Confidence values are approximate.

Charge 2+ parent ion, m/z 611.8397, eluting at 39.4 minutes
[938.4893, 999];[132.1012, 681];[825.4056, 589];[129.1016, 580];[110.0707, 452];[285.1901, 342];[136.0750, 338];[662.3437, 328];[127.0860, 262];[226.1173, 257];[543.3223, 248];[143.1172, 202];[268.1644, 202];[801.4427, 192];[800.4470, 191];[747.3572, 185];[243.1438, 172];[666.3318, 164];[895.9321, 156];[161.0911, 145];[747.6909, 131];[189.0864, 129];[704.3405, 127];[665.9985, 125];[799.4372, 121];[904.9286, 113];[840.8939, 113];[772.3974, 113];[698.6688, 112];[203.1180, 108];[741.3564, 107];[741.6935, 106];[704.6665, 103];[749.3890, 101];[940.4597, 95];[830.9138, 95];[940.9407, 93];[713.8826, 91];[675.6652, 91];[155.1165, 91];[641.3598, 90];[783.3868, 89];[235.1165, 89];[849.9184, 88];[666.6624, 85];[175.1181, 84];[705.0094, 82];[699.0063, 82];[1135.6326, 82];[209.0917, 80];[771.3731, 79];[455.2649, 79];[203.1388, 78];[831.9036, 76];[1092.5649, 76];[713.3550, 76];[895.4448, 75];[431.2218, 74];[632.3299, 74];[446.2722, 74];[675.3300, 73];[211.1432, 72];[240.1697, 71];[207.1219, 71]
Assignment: IK(+43.01)LYSESLAR
ID confidence: strong
Modified residues: carbamylation on K2; Cleavages seen: 5 of 9; Neutral mass: 1221.665 Da; Order not fixed by the main ion series: I1-K2, S5-E6, S7-A9
Labelled peaks: 136.08 = imm. Y, 175.12 = y1, 268.16 = b2-NH3, 285.19 = b2, 446.27 = y4, 543.32 = b4-H2O, 662.34 = y6, 825.41 = y7, 938.49 = y8, 1092.56 = y9-NH3

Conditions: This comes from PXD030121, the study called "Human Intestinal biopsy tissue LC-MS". Taxonomy: Homo sapiens. Sample details: material: colon biopsy tissue; clinical group: severe ulcerative colitis; treatment: none (no infliximab history). The peptides result from digestion with trypsin. MS2 spectra: HCD, acquired on Orbitrap Exploris 480.